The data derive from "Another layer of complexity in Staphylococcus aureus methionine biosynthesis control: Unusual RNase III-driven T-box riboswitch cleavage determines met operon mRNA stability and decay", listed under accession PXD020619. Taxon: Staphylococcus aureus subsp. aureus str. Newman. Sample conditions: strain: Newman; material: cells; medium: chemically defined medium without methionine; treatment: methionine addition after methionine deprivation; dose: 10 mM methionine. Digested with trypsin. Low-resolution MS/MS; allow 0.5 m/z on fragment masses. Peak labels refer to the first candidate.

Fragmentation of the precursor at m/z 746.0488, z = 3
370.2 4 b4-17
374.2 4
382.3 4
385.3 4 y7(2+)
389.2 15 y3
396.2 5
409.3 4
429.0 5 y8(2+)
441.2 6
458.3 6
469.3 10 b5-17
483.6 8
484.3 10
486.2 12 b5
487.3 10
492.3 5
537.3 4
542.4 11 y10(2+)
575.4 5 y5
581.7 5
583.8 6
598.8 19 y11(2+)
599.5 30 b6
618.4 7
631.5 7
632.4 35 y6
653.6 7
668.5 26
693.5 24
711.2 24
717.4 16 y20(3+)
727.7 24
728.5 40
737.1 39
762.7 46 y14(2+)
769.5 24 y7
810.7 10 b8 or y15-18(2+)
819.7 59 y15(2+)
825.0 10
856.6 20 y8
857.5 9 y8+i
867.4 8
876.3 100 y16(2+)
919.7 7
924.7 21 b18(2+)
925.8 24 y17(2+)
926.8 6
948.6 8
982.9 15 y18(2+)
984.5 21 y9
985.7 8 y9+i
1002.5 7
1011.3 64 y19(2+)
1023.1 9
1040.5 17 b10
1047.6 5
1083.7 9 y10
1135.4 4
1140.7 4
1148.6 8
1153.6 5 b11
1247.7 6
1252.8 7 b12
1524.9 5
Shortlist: {"SKGNVINPDDIVQSHGADTLR": "99%"}
Formula: C93H154N30O34
Mass error: +0.1 ppm
Cleavages seen: 15 of 20
From protein: Leucine--tRNA ligase (leuS, A6QHU1)